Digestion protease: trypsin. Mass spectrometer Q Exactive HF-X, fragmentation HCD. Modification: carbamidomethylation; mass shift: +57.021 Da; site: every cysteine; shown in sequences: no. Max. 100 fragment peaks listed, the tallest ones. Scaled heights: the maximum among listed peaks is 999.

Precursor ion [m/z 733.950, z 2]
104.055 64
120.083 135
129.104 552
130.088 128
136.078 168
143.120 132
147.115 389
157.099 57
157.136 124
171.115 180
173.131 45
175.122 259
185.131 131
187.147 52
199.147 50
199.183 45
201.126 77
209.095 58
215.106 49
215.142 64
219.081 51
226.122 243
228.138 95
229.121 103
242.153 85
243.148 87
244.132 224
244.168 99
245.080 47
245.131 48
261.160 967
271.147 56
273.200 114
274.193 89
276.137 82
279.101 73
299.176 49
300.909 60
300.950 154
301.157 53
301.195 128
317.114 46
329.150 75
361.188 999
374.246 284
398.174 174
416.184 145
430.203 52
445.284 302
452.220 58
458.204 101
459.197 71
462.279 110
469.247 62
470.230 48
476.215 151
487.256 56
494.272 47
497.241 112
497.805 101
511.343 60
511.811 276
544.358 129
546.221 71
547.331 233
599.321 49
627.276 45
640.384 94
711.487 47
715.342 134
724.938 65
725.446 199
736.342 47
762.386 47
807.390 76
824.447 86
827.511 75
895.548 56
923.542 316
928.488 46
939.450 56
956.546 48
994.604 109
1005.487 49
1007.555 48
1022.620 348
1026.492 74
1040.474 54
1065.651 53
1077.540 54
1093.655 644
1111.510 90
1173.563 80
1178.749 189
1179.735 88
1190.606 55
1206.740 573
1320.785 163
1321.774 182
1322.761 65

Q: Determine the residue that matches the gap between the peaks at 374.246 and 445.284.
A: A residue mass of 71.037, that of alanine (A), matches the observed gap of 71.038.

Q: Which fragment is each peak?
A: 129.104 is y1-H2O | 130.088 is y1-NH3 | 143.120 is a2 | 147.115 is y1 | 171.115 is b2 | 242.153 is b3 | 243.148 is y2-H2O | 244.132 is y2-NH3 | 261.160 is y2 | 299.176 is int. AIN | 374.246 is y3 | 445.284 is y4 | 462.279 is b9++ | 511.343 is b5 | 511.811 is b10++ | 544.358 is y5 | 547.331 is b11++ | 640.384 is b6 | 724.938 is prec-H2O++ | 827.511 is y8 | 895.548 is a9 | 923.542 is b9 | 956.546 is y9 | 1022.620 is b10 | 1065.651 is a11 | 1093.655 is b11 | 1178.749 is a12 | 1206.740 is b12 | 1320.785 is b13

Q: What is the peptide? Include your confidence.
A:
1) GIALREPSVVAINK (0.99)